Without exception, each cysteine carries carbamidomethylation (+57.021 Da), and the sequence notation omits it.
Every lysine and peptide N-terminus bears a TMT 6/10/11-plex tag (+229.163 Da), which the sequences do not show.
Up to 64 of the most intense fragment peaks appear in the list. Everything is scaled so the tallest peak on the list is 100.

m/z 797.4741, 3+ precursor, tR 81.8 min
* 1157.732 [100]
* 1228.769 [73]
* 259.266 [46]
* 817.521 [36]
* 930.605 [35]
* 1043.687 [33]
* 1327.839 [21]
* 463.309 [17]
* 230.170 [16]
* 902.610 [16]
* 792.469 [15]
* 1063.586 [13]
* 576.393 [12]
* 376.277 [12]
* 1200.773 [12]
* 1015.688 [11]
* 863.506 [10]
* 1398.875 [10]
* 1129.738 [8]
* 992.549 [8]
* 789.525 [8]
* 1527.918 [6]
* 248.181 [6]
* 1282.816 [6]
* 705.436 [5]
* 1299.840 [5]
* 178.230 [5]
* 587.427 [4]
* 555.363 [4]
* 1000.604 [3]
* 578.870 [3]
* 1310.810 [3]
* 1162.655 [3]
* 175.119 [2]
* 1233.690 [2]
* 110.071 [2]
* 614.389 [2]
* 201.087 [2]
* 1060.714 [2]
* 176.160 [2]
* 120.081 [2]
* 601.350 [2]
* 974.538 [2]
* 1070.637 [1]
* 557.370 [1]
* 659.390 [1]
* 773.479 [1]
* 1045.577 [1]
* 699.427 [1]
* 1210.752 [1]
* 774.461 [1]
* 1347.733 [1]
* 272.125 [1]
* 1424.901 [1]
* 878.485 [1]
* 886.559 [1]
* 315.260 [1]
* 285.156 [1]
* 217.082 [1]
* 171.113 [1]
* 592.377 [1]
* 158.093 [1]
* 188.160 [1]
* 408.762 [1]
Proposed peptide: KTELINAVAEASELSK
Conf.: 0.99
Mods: only the fixed ones; Chemical formula: C97[13C]12H187N22[15N]3O33; Monoisotopic mass: 2389.4037 Da; Explained intensity: 83%; Backbone bonds with an ion: 14 of 15; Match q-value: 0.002; Protein match: DNA-binding protein HU 1 (hbs, P08821); Species: Bacillus subtilis; Precursor neutral mass: 2389.400 Da; Cleavage: one end was not made by the enzyme; Residues whose order the peaks leave open: T2-E3
Assignments: AV internal (171.113); AE internal (201.087); SE internal (217.082); tag ion (230.170); AEA internal (272.125); NAV internal (285.156); y1 (376.277); y2 (463.309); y3 (576.393); b1 (587.427); y4 (705.436); y5-H2O (774.461); a3 (789.525); y5 (792.469); b3 (817.521); y6 (863.506); a4 (902.610); b4 (930.605); y7-H2O (974.538); y7 (992.549); a5 (1015.688); b5 (1043.687); y8-H2O (1045.577); y8 (1063.586); a6 (1129.738); b6 (1157.732); y9 (1162.655); a7 (1200.773); b7-H2O (1210.752); b7 (1228.769); y10 (1233.690); a8 (1299.840); b8-NH3 (1310.810); b8 (1327.839); y11 (1347.733); b9 (1398.875); b10 (1527.918)

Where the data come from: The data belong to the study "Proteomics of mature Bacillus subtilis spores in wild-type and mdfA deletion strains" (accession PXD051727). The sample was obtained from Bacillus subtilis PY79. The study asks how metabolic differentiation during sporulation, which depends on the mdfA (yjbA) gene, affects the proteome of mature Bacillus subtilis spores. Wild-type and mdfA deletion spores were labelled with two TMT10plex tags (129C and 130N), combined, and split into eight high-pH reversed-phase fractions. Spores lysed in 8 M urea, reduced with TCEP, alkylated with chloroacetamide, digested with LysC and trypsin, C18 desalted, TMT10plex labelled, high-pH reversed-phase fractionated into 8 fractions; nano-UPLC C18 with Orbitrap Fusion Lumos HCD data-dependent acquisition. Conditions of this sample: strain: PY79; material: mature spores; extract: high pH reversed-phase peptide fraction; fraction: 6. Protein cleavage by trypsin.